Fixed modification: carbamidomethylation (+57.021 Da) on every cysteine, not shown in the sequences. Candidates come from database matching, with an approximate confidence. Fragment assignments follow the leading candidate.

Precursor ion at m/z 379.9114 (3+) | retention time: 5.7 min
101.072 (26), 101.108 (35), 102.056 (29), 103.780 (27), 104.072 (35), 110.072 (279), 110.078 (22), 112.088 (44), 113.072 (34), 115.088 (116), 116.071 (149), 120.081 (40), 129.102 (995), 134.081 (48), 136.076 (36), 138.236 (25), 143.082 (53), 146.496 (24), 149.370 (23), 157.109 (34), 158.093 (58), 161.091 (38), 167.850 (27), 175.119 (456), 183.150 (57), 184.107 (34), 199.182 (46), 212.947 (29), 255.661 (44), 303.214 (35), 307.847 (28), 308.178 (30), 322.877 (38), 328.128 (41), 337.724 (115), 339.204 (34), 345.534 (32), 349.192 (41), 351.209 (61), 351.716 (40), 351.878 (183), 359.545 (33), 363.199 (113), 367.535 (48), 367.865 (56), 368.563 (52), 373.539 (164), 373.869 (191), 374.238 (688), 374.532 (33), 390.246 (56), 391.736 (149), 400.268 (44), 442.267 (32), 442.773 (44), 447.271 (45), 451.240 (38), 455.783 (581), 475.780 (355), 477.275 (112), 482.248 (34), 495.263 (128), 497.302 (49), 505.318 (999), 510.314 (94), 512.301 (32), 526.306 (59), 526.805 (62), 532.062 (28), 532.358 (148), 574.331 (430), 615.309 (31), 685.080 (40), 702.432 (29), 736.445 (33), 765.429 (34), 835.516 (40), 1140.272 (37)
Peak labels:
101.108	a1
102.056	E immonium
112.088	R-NH3 immonium
157.109	y1-H2O
158.093	y1-NH3
175.119	y1
303.214	y2
374.238	p-NH3^3
391.736	y6^2
400.268	y3
447.271	y7-NH3^2
455.783	y7^2
505.318	y8^2
835.516	b7
Sequence: KVKPREPKR
Est. probability: 0.99
Chemical formula: C50H92N18O12 | Calculated monoisotopic mass: 1136.7142 Da | Mass error: -1.6 ppm | Explained intensity: 37% | Protein match: Chromobox protein homolog 6 (CBX6, O95503) | Residues: 163-171 | Measured neutral mass: 1136.712 Da

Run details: Sample organism: Homo sapiens. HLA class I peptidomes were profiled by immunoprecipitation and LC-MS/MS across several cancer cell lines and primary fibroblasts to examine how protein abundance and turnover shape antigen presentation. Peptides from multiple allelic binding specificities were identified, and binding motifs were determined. Experimental condition: strain: HCC1143; material: cells; extract: HLA class I bound peptides (immunoprecipitation); method: Q Exactive. Spectra were acquired by HCD fragmentation.